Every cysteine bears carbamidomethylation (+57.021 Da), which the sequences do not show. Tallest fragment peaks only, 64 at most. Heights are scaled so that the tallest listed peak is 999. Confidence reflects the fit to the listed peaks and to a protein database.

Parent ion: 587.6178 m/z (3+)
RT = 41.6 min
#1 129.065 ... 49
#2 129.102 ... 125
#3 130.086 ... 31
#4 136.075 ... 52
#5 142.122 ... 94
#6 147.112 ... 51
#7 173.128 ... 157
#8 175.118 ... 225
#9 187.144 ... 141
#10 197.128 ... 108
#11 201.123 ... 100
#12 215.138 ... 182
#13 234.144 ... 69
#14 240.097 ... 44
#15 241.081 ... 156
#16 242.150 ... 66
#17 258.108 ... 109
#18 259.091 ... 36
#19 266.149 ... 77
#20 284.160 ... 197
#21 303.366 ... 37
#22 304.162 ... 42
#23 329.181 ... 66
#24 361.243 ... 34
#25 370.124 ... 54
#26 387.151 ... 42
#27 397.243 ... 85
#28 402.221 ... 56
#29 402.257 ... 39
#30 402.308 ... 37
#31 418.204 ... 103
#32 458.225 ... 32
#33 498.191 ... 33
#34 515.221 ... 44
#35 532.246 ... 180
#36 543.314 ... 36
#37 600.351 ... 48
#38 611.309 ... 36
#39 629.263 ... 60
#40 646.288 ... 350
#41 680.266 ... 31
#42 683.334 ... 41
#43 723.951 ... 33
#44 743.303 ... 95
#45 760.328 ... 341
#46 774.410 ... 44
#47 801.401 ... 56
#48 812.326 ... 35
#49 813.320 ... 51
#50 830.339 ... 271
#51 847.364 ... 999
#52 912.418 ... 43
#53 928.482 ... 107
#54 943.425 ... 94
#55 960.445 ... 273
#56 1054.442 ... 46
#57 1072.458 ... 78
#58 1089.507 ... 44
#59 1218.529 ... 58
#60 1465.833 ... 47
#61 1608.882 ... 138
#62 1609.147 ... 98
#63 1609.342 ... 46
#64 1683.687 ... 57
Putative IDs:
* ITSIQEELSNNNNER	almost certain
Chemical formula: C70H117N23O30 | Calculated monoisotopic mass: 1759.8337 Da | Mass error: -1.2 ppm | Explained intensity: 73% | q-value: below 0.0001 | Order not fixed by the main ion series: I1-T2, S3-Q5
Fragment matches:
#1 129.065 ... 49 [unassigned]
#2 129.102 ... 125 [unassigned]
#3 130.086 ... 31 [unassigned]
#4 136.075 ... 52 [unassigned]
#5 142.122 ... 94 [unassigned]
#6 147.112 ... 51 [unassigned]
#7 173.128 ... 157 [int(SI-CO)]
#8 175.118 ... 225 [y1+]
#9 187.144 ... 141 [a2+]
#10 197.128 ... 108 [b2-H2O+]
#11 201.123 ... 100 [int(SI)]
#12 215.138 ... 182 [b2+]
#13 234.144 ... 69 [unassigned]
#14 240.097 ... 44 [int(QE-H2O)]
#15 241.081 ... 156 [int(EE-H2O)]
#16 242.150 ... 66 [int(IQ)]
#17 258.108 ... 109 [int(QE)]
#18 259.091 ... 36 [int(EE)]
#19 266.149 ... 77 [unassigned]
#20 284.160 ... 197 [b3-H2O+]
#21 303.366 ... 37 [unassigned]
#22 304.162 ... 42 [y2+]
#23 329.181 ... 66 [int(SIQ)]
#24 361.243 ... 34 [unassigned]
#25 370.124 ... 54 [unassigned]
#26 387.151 ... 42 [int(QEE)]
#27 397.243 ... 85 [b4-H2O+]
#28 402.221 ... 56 [unassigned]
#29 402.257 ... 39 [unassigned]
#30 402.308 ... 37 [unassigned]
#31 418.204 ... 103 [y3+]
#32 458.225 ... 32 [int(SIQE)]
#33 498.191 ... 33 [unassigned]
#34 515.221 ... 44 [y4-NH3+]
#35 532.246 ... 180 [y4+]
#36 543.314 ... 36 [b5+]
#37 600.351 ... 48 [unassigned]
#38 611.309 ... 36 [unassigned]
#39 629.263 ... 60 [y5-NH3+]
#40 646.288 ... 350 [y5+]
#41 680.266 ... 31 [unassigned]
#42 683.334 ... 41 [unassigned]
#43 723.951 ... 33 [unassigned]
#44 743.303 ... 95 [y6-NH3+]
#45 760.328 ... 341 [y6+]
#46 774.410 ... 44 [unassigned]
#47 801.401 ... 56 [b7+]
#48 812.326 ... 35 [unassigned]
#49 813.320 ... 51 [unassigned]
#50 830.339 ... 271 [y7-NH3+]
#51 847.364 ... 999 [y7+]
#52 912.418 ... 43 [unassigned]
#53 928.482 ... 107 [unassigned]
#54 943.425 ... 94 [y8-NH3+]
#55 960.445 ... 273 [y8+]
#56 1054.442 ... 46 [unassigned]
#57 1072.458 ... 78 [y9-NH3+]
#58 1089.507 ... 44 [unassigned]
#59 1218.529 ... 58 [y10+]
#60 1465.833 ... 47 [unassigned]
#61 1608.882 ... 138 [unassigned]
#62 1609.147 ... 98 [unassigned]
#63 1609.342 ... 46 [unassigned]
#64 1683.687 ... 57 [unassigned]

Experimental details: Source species: Schistosoma mansoni. Recorded for this sample: material: esophageal fragment of adult worm; time: adult, 45 days after mouse infection. Digestion: trypsin. The mass spectrometer was Q Exactive HF.